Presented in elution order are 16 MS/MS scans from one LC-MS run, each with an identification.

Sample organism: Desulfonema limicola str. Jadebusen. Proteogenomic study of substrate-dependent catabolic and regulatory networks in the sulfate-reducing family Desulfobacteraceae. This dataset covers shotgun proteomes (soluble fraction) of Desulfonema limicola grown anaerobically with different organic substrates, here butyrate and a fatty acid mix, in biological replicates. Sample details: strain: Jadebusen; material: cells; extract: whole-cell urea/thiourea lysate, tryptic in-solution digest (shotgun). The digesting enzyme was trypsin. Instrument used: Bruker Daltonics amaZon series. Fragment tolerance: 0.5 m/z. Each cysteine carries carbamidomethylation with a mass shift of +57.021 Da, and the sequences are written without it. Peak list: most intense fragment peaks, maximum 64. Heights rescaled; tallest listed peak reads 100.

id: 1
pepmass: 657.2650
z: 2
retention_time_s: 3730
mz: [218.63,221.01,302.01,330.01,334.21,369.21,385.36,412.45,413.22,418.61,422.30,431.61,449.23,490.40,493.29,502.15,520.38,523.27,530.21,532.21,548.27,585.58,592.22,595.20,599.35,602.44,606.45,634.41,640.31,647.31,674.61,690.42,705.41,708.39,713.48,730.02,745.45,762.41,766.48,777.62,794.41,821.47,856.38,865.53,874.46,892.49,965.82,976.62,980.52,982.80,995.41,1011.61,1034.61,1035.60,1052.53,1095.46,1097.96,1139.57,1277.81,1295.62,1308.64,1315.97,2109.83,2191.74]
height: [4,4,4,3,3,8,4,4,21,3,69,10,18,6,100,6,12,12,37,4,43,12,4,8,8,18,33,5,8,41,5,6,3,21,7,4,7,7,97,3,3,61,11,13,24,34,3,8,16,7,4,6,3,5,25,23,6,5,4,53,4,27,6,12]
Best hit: SMDDVCIACSR [99%]
Calculated monoisotopic mass: 1312.5210 Da
Bonds covered: 9 of 10
Protein's organism: Desulfonema limicola
Order not fixed by the main ion series: S1-M2
Peak identities: 422.30 [y3]; 493.29 [y4]; 606.45 [y5]; 766.48 [y6]; 865.53 [y7]; 980.52 [y8]; 1095.46 [y9]; 334.21 [b3]; 449.23 [b4]; 548.27 [b5]; 708.39 [b6]; 821.47 [b7]; 892.49 [b8]; 1052.53 [b9]; 1139.57 [b10]; 530.21 [b5-H2O]; 690.42 [b6-H2O]; 874.46 [b8-H2O]; 1034.61 [b9-H2O]; 520.38 [a5]

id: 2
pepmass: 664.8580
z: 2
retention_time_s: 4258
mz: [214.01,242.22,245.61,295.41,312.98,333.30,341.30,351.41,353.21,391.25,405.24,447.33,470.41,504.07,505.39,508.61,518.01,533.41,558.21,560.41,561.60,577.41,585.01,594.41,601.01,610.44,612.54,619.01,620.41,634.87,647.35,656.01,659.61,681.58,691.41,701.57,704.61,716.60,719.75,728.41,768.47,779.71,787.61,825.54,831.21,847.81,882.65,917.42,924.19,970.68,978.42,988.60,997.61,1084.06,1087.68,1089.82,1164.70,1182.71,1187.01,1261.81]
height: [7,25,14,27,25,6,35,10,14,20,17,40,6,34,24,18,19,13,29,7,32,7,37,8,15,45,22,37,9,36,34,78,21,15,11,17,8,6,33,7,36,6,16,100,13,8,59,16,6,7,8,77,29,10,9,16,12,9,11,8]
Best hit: AGLVYGSAYGGSVK [99%]
Calculated monoisotopic mass: 1327.6772 Da
Bonds covered: 10 of 13
Protein's organism: Desulfonema limicola
Order not fixed by the main ion series: A1-G2, S12-V13
Peak identities: 333.30 [y3]; 447.33 [y5]; 610.44 [y6]; 681.58 [y7]; 768.47 [y8]; 825.54 [y9]; 988.60 [y10]; 1087.68 [y11]; 601.01 [y12++]; 242.22 [b3]; 341.30 [b4]; 561.60 [b6]; 882.65 [b9]; 1182.71 [b13]; 970.68 [y10-H2O]; 701.57 [b8-H2O]; 1164.70 [b13-H2O]; 533.41 [a6]; 620.41 [a7 or y13-H2O++]; 656.01 [parent-H2O++]

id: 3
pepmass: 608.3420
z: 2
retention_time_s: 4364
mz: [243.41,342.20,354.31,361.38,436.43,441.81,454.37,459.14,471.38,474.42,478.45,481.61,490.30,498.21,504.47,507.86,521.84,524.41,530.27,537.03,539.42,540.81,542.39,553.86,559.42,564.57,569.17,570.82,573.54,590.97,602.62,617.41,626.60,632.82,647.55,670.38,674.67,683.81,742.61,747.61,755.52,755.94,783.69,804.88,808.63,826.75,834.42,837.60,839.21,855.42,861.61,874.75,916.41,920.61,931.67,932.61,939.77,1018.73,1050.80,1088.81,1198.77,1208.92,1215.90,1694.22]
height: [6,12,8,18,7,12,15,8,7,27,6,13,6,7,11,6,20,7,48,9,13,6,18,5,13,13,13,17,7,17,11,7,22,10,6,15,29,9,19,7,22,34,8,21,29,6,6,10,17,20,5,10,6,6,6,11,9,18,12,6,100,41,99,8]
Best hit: VGQGEATVLTIK [99%]
Calculated monoisotopic mass: 1214.6871 Da
Bonds covered: 8 of 11
Protein's organism: Desulfonema limicola
Order not fixed by the main ion series: V1-G2, T10-K12
Peak identities: 361.38 [y3]; 474.42 [y4]; 573.54 [y5]; 674.67 [y6]; 874.75 [y8]; 931.67 [y9]; 530.27 [y10++]; 342.20 [b4]; 471.38 [b5]; 542.39 [b6]; 742.61 [b8]; 855.42 [b9]; 243.41 [y2-NH3]; 454.37 [b5-NH3]; 524.41 [b6-H2O]; 837.60 [b9-H2O]

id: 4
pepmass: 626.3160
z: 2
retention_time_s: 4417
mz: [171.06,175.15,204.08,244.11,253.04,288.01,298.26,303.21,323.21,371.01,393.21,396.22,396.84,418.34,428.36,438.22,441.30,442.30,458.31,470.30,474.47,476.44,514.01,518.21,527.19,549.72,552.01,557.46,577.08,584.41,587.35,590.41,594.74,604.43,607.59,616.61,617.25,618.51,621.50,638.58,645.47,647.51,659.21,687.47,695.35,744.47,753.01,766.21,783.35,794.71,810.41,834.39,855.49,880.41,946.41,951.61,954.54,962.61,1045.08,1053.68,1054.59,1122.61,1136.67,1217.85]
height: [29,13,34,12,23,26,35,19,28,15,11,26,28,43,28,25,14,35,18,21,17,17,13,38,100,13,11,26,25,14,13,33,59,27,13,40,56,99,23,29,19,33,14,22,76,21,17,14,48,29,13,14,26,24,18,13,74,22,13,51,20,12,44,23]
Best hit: VVVVCGYGDVGK [99%]
Calculated monoisotopic mass: 1250.6329 Da
Bonds covered: 9 of 11
Protein's organism: Desulfonema limicola
Order not fixed by the main ion series: Y7-G8, G11-K12
Peak identities: 204.08 [y2]; 303.21 [y3]; 418.34 [y4]; 638.58 [y6]; 695.35 [y7]; 855.49 [y8]; 428.36 [y8++]; 954.54 [y9]; 1053.68 [y10]; 527.19 [y10++]; 577.08 [y11++]; 298.26 [b3]; 557.46 [b5]; 834.39 [b8]; 458.31 [y5-NH3]; 171.06 [a2]; 617.25 [parent-H2O++]; 1054.59 [y10 iso1]

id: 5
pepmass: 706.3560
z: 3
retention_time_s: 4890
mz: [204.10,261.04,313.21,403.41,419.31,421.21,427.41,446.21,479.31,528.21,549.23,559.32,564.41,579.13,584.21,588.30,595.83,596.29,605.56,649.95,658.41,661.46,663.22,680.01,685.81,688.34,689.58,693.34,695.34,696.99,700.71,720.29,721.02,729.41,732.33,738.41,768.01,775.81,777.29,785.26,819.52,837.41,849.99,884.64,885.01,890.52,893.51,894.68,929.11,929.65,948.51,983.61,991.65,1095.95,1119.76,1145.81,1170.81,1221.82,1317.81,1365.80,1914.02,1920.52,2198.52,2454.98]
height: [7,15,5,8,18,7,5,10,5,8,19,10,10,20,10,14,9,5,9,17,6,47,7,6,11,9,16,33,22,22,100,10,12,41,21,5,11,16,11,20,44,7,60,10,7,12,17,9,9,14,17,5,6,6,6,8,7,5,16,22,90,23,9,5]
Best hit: KPEVTIGSDQATASAIESAGGK [99%]
Calculated monoisotopic mass: 2116.0648 Da
Bonds covered: 13 of 21
Protein's organism: Desulfonema limicola
Order not fixed by the main ion series: K1-G7, S8-D9, G21-K22
Peak identities: 204.10 [y2]; 261.04 [y3]; 419.31 [y5]; 661.46 [y7]; 732.33 [y8]; 819.52 [y9]; 890.52 [y10]; 991.65 [y11]; 595.83 [y13++]; 696.99 [y15++]; 528.21 [b10++]; 649.95 [b13++]; 693.34 [b14++]; 785.26 [b16++]; 849.99 [b17++]; 893.51 [b18++]; 929.11 [b19++]; 1914.02 [b20]; 605.56 [b12-H2O++]; 884.64 [b18-H2O++]; 948.51 [b20-H2O++]; 720.29 [b15-H2O++ or b15-NH3++]; 700.71 [parent-H2O+++]

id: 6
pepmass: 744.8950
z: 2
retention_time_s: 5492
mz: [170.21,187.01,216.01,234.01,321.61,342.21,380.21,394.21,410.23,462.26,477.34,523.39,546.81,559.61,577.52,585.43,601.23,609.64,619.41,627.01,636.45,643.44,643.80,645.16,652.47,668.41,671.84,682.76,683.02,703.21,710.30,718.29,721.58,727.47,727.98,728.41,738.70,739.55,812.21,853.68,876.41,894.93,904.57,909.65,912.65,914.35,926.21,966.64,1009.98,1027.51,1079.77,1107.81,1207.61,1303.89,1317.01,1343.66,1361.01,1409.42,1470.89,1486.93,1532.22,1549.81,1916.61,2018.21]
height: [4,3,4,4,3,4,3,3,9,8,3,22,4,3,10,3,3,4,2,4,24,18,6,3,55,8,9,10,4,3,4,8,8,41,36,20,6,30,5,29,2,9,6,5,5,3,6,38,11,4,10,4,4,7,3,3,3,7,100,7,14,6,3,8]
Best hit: GQHSLIIYDDLSK [99%]
Calculated monoisotopic mass: 1487.7620 Da
Bonds covered: 8 of 12
Protein's organism: Desulfonema limicola
Order not fixed by the main ion series: G1-Q2, H3-S4, I7-Y8, D10-L11
Peak identities: 234.01 [y2]; 462.26 [y4]; 577.52 [y5]; 853.68 [y7]; 966.64 [y8]; 1079.77 [y9]; 1303.89 [y11]; 652.47 [y11++]; 410.23 [b4]; 523.39 [b5]; 636.45 [b6]; 912.65 [b8]; 1027.51 [b9]; 671.84 [b12++]; 643.44 [y11-H2O++]; 619.41 [b6-NH3]; 721.58 [a7]

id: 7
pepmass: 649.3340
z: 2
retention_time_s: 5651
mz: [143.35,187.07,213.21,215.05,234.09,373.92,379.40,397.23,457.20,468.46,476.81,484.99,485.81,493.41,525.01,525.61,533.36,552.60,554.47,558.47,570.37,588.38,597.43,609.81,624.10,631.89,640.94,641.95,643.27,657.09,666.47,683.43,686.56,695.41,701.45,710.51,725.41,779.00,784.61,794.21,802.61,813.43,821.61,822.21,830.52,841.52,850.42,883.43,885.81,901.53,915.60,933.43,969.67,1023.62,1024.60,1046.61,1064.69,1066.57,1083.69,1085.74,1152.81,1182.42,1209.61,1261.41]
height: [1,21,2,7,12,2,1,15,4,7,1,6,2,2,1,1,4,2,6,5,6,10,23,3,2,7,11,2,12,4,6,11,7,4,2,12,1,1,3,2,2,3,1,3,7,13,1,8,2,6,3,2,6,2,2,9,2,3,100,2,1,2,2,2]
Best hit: TINQMIEAYSK [99%]
Calculated monoisotopic mass: 1296.6384 Da
Bonds covered: 8 of 10
Protein's organism: Desulfonema limicola
Order not fixed by the main ion series: T1-I2, S10-K11
Peak identities: 234.09 [y2]; 397.23 [y3]; 468.46 [y4]; 597.43 [y5]; 710.51 [y6]; 841.52 [y7]; 969.67 [y8]; 1083.69 [y9]; 215.05 [b2]; 457.20 [b4]; 588.38 [b5]; 701.45 [b6]; 830.52 [b7]; 901.53 [b8]; 1064.69 [b9]; 1066.57 [y9-NH3]; 570.37 [b5-H2O]; 683.43 [b6-H2O]; 813.43 [b7-NH3]; 883.43 [b8-H2O]; 1046.61 [b9-H2O]; 187.07 [a2]

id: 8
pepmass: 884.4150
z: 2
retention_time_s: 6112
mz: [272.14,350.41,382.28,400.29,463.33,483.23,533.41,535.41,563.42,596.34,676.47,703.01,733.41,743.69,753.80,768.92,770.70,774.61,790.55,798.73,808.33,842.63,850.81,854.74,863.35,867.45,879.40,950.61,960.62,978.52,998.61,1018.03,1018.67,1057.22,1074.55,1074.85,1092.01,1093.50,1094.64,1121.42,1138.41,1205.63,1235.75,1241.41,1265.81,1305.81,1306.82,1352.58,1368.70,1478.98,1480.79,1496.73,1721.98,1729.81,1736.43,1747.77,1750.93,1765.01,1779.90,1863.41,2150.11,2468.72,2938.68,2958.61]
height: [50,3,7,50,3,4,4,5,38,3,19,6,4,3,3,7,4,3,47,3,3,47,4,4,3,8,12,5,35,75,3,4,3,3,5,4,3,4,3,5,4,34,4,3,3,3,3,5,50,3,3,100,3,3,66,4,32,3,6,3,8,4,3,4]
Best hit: TMMVACGGAVNIYQPR [99%]
Calculated monoisotopic mass: 1766.8266 Da
Bonds covered: 9 of 15
Protein's organism: Desulfonema limicola
Order not fixed by the main ion series: T1-M3, A5-G8, P15-R16
Peak identities: 272.14 [y2]; 400.29 [y3]; 563.42 [y4]; 676.47 [y5]; 790.55 [y6]; 960.62 [y8]; 1305.81 [y12]; 703.01 [y13++]; 463.33 [b4]; 808.33 [b8]; 879.40 [b9]; 978.52 [b10]; 1205.63 [b12]; 1368.70 [b13]; 1496.73 [b14]; 382.28 [y3-H2O]; 733.41 [b7-H2O]

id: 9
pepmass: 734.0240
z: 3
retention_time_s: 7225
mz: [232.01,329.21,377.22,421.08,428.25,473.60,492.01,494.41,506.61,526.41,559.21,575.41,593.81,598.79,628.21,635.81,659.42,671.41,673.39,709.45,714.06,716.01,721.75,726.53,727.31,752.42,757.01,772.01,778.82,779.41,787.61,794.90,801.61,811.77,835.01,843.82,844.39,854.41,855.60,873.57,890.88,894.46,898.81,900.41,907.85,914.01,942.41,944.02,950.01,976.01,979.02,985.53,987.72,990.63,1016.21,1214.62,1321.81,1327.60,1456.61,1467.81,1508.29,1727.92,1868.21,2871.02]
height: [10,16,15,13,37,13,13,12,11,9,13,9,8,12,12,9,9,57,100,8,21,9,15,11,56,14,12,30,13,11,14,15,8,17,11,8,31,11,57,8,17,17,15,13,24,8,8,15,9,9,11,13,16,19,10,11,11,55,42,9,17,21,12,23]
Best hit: GMPVKDTGSPIMMPVGEAGLGR [99%]
Calculated monoisotopic mass: 2199.0850 Da
Bonds covered: 11 of 21
Protein's organism: Desulfonema limicola
Order not fixed by the main ion series: G1-M2, P3-K5, T7-S9, P10-I11, G16-E17, A18-L20, G21-R22
Peak identities: 232.01 [y2]; 473.60 [y5]; 659.42 [y7]; 855.60 [y9]; 559.21 [y11++]; 1327.60 [y13]; 844.39 [y17++]; 671.41 [y20+++]; 628.21 [b6]; 873.57 [b9]; 1214.62 [b12]; 673.39 [b13++]; 721.75 [b14++]; 1727.92 [b17]; 598.79 [b12-H2O++]; 976.01 [b20-H2O++]; 428.25 [y9++ or b9-H2O++]; 709.45 [y21-H2O+++ or y21-NH3+++]

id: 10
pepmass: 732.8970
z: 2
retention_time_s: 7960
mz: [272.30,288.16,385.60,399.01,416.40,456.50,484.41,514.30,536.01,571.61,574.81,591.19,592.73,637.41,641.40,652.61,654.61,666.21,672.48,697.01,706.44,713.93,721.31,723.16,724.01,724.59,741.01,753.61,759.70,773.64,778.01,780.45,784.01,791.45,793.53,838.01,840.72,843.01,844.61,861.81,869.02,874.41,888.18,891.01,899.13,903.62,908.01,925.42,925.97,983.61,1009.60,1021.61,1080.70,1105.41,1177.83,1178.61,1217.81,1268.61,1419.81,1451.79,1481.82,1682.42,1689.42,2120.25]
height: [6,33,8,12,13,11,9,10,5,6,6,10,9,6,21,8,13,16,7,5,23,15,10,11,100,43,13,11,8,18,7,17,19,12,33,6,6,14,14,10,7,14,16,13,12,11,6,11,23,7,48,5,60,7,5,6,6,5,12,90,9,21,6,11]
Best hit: ALSLADTSDFGVLR [99%]
Calculated monoisotopic mass: 1463.7620 Da
Bonds covered: 9 of 13
Protein's organism: Desulfonema limicola
Order not fixed by the main ion series: A1-S3, G11-V12, L13-R14
Peak identities: 288.16 [y2]; 591.19 [y5]; 706.44 [y6]; 793.53 [y7]; 1009.60 [y9]; 1080.70 [y10]; 272.30 [b3]; 385.60 [b4]; 456.50 [b5]; 571.61 [b6]; 672.48 [b7]; 759.70 [b8]; 874.41 [b9]; 1021.61 [b10]; 1177.83 [b12]; 654.61 [b7-H2O]; 724.01 [parent-H2O++]

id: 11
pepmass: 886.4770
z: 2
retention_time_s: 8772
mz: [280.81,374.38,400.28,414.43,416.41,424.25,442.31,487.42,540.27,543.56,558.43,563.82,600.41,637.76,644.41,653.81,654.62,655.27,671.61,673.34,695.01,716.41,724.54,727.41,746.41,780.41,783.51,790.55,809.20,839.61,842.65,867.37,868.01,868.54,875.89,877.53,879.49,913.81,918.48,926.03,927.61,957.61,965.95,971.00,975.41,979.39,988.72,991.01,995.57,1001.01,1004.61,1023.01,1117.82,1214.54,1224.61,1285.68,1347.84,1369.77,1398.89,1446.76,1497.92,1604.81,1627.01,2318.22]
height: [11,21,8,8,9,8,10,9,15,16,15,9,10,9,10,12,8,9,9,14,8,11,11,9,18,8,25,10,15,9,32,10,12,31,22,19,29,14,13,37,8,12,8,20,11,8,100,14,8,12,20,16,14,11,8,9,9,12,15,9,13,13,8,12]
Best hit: ILVVDDEPDFAAIVQK [99%]
Calculated monoisotopic mass: 1770.9404 Da
Bonds covered: 9 of 15
Protein's organism: Desulfonema limicola
Order not fixed by the main ion series: I1-V3, P8-A11, Q15-K16
Peak identities: 374.38 [y3]; 487.42 [y4]; 558.43 [y5]; 988.72 [y9]; 1117.82 [y10]; 1347.84 [y12]; 1446.76 [y13]; 540.27 [b5]; 655.27 [b6]; 1214.54 [b11]; 1285.68 [b12]; 1398.89 [b13]; 1497.92 [b14]; 877.53 [parent-H2O++]

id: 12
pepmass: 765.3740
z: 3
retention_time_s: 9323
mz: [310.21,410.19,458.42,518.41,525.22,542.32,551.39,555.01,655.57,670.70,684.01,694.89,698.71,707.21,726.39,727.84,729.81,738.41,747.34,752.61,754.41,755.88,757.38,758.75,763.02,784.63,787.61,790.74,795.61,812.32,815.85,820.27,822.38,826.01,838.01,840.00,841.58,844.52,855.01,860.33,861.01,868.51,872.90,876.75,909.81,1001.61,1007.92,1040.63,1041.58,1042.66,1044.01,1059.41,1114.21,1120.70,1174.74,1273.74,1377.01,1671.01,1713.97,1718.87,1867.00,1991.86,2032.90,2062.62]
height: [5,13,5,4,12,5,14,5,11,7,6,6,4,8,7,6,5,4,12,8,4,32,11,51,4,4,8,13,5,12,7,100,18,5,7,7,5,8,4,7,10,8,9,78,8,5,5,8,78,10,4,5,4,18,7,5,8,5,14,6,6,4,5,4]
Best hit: IVSEILEGGYLAFHDVSSDSR [99%]
Calculated monoisotopic mass: 2293.1226 Da
Bonds covered: 8 of 20
Protein's organism: Desulfonema limicola
Order not fixed by the main ion series: I1-V2, S3-I5, G9-L11, F13-V16, S17-R21
Peak identities: 551.39 [y5]; 525.22 [y9++]; 1120.70 [y10]; 755.88 [y14++]; 820.27 [y15++]; 876.75 [y16++]; 1041.58 [y19++]; 694.89 [y19+++]; 542.32 [b5]; 655.57 [b6]; 784.63 [b7]; 841.58 [b8]; 1174.74 [b11]; 872.90 [b16++]; 812.32 [y15-NH3++]

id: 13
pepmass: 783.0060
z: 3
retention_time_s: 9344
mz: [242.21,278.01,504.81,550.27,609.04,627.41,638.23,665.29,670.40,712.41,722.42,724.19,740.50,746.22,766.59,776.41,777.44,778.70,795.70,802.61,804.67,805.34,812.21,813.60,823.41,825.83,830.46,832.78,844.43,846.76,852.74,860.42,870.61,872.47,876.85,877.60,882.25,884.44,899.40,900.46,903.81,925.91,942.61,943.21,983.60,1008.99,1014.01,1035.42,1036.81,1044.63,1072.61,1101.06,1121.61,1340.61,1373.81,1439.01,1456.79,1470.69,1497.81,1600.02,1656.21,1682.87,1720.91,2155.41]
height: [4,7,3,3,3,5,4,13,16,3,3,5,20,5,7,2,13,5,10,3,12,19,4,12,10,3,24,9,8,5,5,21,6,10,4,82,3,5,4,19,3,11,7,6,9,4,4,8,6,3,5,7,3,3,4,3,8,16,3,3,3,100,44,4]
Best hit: TACMYICPNDLMVLDSNAMK [99%]
Calculated monoisotopic mass: 2346.0187 Da
Bonds covered: 10 of 19
Protein's organism: Desulfonema limicola
Order not fixed by the main ion series: T1-M4, P8-D10, V13-L14, S16-M19
Peak identities: 550.27 [y5]; 665.29 [y6]; 877.60 [y8]; 504.81 [y9++]; 1121.61 [y10]; 804.67 [y14++]; 1720.91 [y15]; 942.61 [y16++]; 627.41 [b5]; 740.50 [b6]; 900.46 [b7]; 670.40 [b11++]; 1470.69 [b12]; 1682.87 [b14]; 899.40 [b15++]; 1101.06 [b19++]; 795.70 [y14-H2O++]; 722.42 [b6-H2O]; 776.41 [b13-H2O++]; 832.78 [b14-H2O++]; 712.41 [a6]; 872.47 [a7]; 860.42 [y8-NH3 or y15++]; 777.44 [parent-H2O+++]

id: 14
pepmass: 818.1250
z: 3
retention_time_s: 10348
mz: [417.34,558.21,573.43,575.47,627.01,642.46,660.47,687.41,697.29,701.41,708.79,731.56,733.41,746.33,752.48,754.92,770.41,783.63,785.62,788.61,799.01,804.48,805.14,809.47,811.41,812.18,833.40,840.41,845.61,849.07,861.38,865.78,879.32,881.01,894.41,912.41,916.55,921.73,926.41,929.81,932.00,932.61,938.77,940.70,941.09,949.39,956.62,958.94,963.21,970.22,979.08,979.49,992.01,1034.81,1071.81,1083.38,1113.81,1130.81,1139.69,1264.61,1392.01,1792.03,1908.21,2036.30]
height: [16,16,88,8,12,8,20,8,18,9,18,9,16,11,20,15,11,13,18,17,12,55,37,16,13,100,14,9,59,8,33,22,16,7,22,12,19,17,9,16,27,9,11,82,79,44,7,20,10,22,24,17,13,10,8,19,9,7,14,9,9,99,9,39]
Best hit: VVIALPQSLMQEAGAVGGASGVELR [90%]
Calculated monoisotopic mass: 2451.3155 Da
Bonds covered: 11 of 24
Protein's organism: Desulfonema limicola
Order not fixed by the main ion series: V1-L5, P6-L9, M10-A15, G21-V22
Peak identities: 417.34 [y3]; 573.43 [y5]; 660.47 [y6]; 731.56 [y7]; 788.61 [y8]; 845.61 [y9]; 979.08 [y20++]; 921.73 [b9]; 754.92 [b15++]; 804.48 [b16++]; 833.40 [b17++]; 861.38 [b18++]; 940.70 [b20++]; 2036.30 [b22]; 1083.38 [b23++]; 1139.69 [b24++]; 642.46 [y6-H2O]; 970.22 [y20-H2O++]; 575.47 [b6-H2O]; 1034.81 [b10-H2O]; 746.33 [b15-H2O++]; 1130.81 [b24-H2O++]; 812.18 [parent-H2O+++]

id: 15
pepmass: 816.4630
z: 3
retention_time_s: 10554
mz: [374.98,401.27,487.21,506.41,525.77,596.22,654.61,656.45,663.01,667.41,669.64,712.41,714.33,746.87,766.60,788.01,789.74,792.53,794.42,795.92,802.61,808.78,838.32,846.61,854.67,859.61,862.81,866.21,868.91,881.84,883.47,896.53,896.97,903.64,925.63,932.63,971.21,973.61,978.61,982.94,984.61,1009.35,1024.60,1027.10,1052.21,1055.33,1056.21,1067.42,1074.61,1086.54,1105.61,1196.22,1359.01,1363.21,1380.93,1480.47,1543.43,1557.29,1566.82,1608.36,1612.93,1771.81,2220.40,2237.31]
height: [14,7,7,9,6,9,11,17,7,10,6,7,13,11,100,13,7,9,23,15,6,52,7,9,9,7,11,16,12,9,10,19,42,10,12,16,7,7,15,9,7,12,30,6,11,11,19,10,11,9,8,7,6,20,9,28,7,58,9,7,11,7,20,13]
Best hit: LPQGFIPTAVVQEWDPAIIKPK [99%]
Calculated monoisotopic mass: 2446.3624 Da
Bonds covered: 11 of 21
Protein's organism: Desulfonema limicola
Order not fixed by the main ion series: L1-P2, G4-I6, P7-T8, Q12-E13, A17-K22
Peak identities: 669.64 [y6]; 766.60 [y7]; 663.01 [y11++]; 712.41 [y12++]; 896.97 [y16++]; 1055.33 [y19++]; 2237.31 [y20]; 746.87 [y20+++]; 656.45 [b6]; 854.67 [b8]; 925.63 [b9]; 1024.60 [b10]; 1380.93 [b13]; 1566.82 [b14]; 1105.61 [b11-H2O]

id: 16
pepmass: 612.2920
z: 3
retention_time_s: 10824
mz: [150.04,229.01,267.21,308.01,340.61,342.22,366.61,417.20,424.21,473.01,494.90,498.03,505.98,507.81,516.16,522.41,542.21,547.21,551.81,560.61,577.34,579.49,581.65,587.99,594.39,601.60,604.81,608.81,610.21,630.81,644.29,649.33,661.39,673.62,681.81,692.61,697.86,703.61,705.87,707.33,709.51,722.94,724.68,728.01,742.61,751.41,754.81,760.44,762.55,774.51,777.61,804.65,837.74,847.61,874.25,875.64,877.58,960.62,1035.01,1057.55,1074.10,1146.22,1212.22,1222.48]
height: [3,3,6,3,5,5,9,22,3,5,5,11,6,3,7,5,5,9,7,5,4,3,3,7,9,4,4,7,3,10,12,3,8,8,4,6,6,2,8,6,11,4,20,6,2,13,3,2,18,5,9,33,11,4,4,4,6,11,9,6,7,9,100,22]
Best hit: CFIVELLLDANEENR [90%]
Calculated monoisotopic mass: 1833.8931 Da
Bonds covered: 7 of 14
Protein's organism: Desulfonema limicola
Order not fixed by the main ion series: C1-E5, D9-A10, E13-R15
Peak identities: 547.21 [y4]; 661.39 [y5]; 847.61 [y7]; 424.21 [y7++]; 960.62 [y8]; 649.33 [b5]; 762.55 [b6]; 875.64 [b7]; 494.90 [b8++]; 587.99 [b10++]; 709.51 [b12++]; 644.29 [y5-NH3]